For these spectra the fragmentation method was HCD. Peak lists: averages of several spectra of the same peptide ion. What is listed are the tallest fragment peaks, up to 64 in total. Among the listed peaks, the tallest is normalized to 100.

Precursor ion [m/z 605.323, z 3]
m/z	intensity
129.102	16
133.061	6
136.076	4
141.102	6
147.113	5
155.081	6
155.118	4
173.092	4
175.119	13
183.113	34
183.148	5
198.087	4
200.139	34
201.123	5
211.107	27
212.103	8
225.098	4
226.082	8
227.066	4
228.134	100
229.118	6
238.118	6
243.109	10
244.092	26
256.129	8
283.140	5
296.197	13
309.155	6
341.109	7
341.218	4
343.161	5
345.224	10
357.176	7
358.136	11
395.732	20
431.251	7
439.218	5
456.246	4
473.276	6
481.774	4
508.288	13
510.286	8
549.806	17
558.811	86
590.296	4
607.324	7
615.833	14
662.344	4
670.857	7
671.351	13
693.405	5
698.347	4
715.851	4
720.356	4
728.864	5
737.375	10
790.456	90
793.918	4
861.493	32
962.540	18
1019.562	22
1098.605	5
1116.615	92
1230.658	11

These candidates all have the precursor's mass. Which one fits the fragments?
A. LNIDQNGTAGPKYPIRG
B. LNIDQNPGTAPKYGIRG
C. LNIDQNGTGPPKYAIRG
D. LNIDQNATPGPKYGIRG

B fits best. b and y ions matched: 11 for A, 20 for B, 11 for C and 14 for D.

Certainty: 0.99
Annotation: y3 (345.22) | y6 (693.41) | y7 (790.46) | y7(2+) (395.73) | y8 (861.49) | y8(2+) (431.25) | y9 (962.54) | y9(2+) (481.77) | y10 (1019.56) | y10(2+) (510.29) | y11 (1116.62) | y11(2+) (558.81) | y12 (1230.66) | y12(2+) (615.83) | y14(2+) (737.38) | y15(2+) (793.92) | b2 (228.13) | b3 (341.22) | b4 (456.25) | b6 (698.35) | y11-H2O (1098.61) | y11-H2O(2+) (549.81) | y12-NH3(2+) (607.32) | y13-H2O(2+) (670.86) | y13-NH3(2+) (671.35) | y14-NH3(2+) (728.86) | b2-NH3 (211.11) | b4-NH3 (439.22) | a2 (200.14) | internal PG (155.08) | internal TA (173.09) | internal ID-CO (201.12) | internal NP (212.10) | internal ID (229.12) | internal PGT-H2O (238.12) | internal QN (243.11) | internal DQ (244.09) | internal PGT (256.13) | internal NID (343.16) | internal IDQ (357.18) | internal DQN (358.14) | immonium Y (136.08)